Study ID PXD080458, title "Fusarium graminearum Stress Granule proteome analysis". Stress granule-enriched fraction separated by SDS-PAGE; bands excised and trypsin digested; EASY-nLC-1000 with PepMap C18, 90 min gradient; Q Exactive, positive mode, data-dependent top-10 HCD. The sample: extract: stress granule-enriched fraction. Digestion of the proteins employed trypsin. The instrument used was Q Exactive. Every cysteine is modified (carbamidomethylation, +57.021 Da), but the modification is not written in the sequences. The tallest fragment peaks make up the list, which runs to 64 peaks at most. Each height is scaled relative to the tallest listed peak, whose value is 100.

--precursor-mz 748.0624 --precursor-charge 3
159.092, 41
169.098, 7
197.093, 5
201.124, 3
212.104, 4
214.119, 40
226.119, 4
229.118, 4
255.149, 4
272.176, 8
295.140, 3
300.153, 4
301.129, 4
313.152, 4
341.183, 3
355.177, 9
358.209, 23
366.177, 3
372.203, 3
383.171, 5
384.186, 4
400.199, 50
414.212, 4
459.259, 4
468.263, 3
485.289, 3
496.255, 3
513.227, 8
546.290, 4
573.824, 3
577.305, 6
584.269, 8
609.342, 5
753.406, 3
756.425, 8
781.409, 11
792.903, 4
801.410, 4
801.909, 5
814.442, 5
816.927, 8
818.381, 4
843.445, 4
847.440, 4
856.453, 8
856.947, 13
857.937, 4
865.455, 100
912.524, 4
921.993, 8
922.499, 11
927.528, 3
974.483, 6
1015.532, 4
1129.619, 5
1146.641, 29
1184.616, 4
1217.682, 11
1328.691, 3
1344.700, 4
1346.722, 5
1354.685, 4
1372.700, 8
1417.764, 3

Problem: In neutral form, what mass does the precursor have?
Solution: 2241.165 Da, which is the difference m/z − 1.00728 multiplied by 3.

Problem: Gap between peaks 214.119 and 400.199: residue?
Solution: The step is 186.080; tryptophan (W) has residue mass 186.079 and matches it.

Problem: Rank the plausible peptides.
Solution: VNWLPAGSAEAPHRPISTPNK 99%

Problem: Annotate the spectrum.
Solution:
| m/z | ion |
|---|---|
| 159.092 | Imm-W |
| 169.098 | int. PA |
| 197.093 | b(2)-NH3 |
| 201.124 | int. IS |
| 212.104 | int. PN |
| 214.119 | b(2) |
| 226.119 | int. PAG |
| 295.140 | int. TPN-H2O |
| 301.129 | int. NW |
| 313.152 | int. TPN |
| 341.183 | y(3)-NH3 |
| 358.209 | y(3) |
| 372.203 | a(3) |
| 383.171 | b(3)-NH3 |
| 384.186 | int. PAGSA |
| 400.199 | b(3) |
| 414.212 | int. NWL |
| 459.259 | y(4) |
| 468.263 | int. WLPA |
| 496.255 | b(4)-NH3 |
| 546.290 | y(5) |
| 573.824 | y(10)++ |
| 609.342 | y(11)++ |
| 756.425 | y(7) |
| 781.409 | y(15)++ |
| 816.927 | y(16)++ |
| 856.453 | y(17)-H2O++ |
| 856.947 | y(17)-NH3++ |
| 865.455 | y(17)++ |
| 912.524 | y(8) |
| 921.993 | y(18)++ |
| 922.499 | y(18)++ M+1 |
| 1129.619 | y(10)-NH3 |
| 1146.641 | y(10) |
| 1217.682 | y(11) |
| 1346.722 | y(12) |
| 1417.764 | y(13) |